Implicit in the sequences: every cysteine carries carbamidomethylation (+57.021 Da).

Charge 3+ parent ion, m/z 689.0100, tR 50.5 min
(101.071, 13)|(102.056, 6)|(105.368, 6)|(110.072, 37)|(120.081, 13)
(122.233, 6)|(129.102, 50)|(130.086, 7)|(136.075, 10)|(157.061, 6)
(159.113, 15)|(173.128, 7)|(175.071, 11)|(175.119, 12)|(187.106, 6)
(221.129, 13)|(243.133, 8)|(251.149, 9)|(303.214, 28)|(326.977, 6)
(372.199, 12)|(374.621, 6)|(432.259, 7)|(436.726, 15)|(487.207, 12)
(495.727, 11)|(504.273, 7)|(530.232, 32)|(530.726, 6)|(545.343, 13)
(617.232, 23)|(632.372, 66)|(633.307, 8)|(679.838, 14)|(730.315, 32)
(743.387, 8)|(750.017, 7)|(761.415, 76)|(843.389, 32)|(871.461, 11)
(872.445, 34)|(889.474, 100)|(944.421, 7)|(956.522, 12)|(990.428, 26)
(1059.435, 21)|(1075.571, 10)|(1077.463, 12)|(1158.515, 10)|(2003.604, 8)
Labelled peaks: 303.21 -> y2+, 432.26 -> y3+, 545.34 -> y4+, 632.37 -> y5+, 761.42 -> y6+, 889.47 -> y7+, 1075.57 -> y9+, 617.23 -> b5+, 730.32 -> b6+, 843.39 -> b7+, 990.43 -> b8+, 495.73 -> b8++, 1077.46 -> b9+, 129.10 -> y1-H2O+, 130.09 -> y1-NH3+, 372.20 -> y6-H2O++, 871.46 -> y7-H2O+, 872.45 -> y7-NH3+, 436.73 -> y7-NH3++, 487.21 -> b8-NH3++, 530.23 -> b9-H2O++, 530.73 -> b9-NH3++, 1158.52 -> b10-H2O+, 175.07 -> a2+, 159.11 -> int(SV-CO), 187.11 -> int(SV), 243.13 -> int(LE), 251.15 -> int(HL), 101.07 -> imm. Q, 102.06 -> imm. E, 110.07 -> imm. H, 136.08 -> imm. Y
ID: DSNYHLLM[Oxidation]SVQESLERK (confidence 90%)
Mods: oxidation on M8
Chemical formula: C87H141N25O31S
Calculated monoisotopic mass: 2063.9946 Da
Share of listed intensity explained: 82%
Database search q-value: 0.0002
Source protein: Glutamate dehydrogenase 1, mitochondrial (GLUD1, P00367)
Residues: 461-477
Neutral mass: 2064.008 Da
Order not shown by the fragments: D1-H5, R16-K17

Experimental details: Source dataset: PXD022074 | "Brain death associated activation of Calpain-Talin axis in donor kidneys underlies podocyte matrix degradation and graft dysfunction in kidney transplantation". This one is from Homo sapiens. The sample: run type: fraction series; material: kidney cortex biopsy, pooled; fraction: gel slice 13. The proteins were cleaved with trypsin. Data were collected on Q Exactive HF.